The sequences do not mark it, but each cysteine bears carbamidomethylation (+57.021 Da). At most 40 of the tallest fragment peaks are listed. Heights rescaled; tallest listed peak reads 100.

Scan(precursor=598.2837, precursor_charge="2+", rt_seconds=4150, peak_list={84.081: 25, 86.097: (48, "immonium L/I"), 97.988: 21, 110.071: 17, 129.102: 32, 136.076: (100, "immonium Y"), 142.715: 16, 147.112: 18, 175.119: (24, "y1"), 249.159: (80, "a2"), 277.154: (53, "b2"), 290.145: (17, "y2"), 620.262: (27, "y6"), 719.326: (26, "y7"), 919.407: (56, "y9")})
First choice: YLAEVASGDDR
Confidence in the match: high, 99%
Modified residues: none; Elemental formula: C50H78N14O20; Matched intensity: 77%; Cleavages seen: 5 of 10; Taxon: Caenorhabditis elegans; Neutral mass: 1194.553 Da

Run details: Taxonomy: Caenorhabditis elegans. Sample details: material: whole animals, neuronal proteins labelled by TurboID; genotype: pan-neuronal pkc-1(A160E) gain of function; pan-neuronal TurboID; time: young adult; extract: streptavidin-enriched proteins, total peptides. Enzymatic digestion was performed using trypsin. The instrument was Q Exactive HF, and the fragmentation method was HCD.